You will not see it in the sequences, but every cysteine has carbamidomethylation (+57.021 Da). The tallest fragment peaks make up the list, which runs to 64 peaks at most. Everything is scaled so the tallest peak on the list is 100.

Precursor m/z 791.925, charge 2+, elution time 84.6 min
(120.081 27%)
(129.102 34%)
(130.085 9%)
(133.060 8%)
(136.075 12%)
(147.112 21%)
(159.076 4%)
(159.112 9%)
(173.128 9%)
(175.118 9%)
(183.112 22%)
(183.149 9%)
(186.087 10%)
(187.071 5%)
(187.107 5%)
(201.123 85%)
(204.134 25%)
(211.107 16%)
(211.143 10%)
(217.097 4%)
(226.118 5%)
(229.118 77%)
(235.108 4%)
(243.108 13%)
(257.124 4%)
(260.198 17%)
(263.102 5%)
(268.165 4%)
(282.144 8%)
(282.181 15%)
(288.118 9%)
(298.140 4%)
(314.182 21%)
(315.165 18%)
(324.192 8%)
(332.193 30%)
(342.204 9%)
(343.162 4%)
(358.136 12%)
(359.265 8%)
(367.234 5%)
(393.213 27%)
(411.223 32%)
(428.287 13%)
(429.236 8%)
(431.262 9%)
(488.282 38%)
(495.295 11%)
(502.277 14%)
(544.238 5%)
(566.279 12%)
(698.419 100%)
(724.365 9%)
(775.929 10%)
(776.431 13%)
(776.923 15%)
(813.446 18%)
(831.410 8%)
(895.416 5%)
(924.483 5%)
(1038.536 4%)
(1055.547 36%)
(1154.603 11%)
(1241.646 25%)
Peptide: EVISVNQDPLGVQGK
Estimated confidence: confident
Alternative assignments: none close
Modified residues: none
Formula: C68H115N19O24
Monoisotopic mass: 1581.8362 Da
Matched intensity: 68%
Bonds covered: 11 of 14
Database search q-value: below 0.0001
Source protein: Alpha-galactosidase (LOC100812330, I1N3A6)
Residues: 310-324
Taxon: Glycine max
Order taken from the database: E1-V2, N6-Q7, P9-L10
Ions assigned:
ion	m/z
y1-H2O	129.102
y1-NH3	130.085
y1	147.112
PL-CO internal	183.149
QG internal	186.087
y2-NH3	187.107
a2	201.123
y2	204.134
b2-H2O	211.107
PL internal	211.143
b2	229.118
NQ internal	243.108
PLG internal	268.165
y3-H2O	314.182
y3-NH3	315.165
b3-H2O	324.192
y3	332.193
b3	342.204
NQD internal	358.136
PLGV internal	367.234
b4-H2O	411.223
b4	429.236
y4	431.262
y5	488.282
PLGVQ internal	495.295
y7	698.419
y8	813.446
y9-NH3	924.483
y10	1055.547
y12	1241.646

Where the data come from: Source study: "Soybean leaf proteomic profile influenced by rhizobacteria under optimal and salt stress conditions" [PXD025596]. Species sampled: Glycine max. Recorded for this sample: material: leaf; setting: growth chamber, vermiculite; time: 28 days after planting. For digestion, trypsin was used. The measurements were made on Q Exactive HF.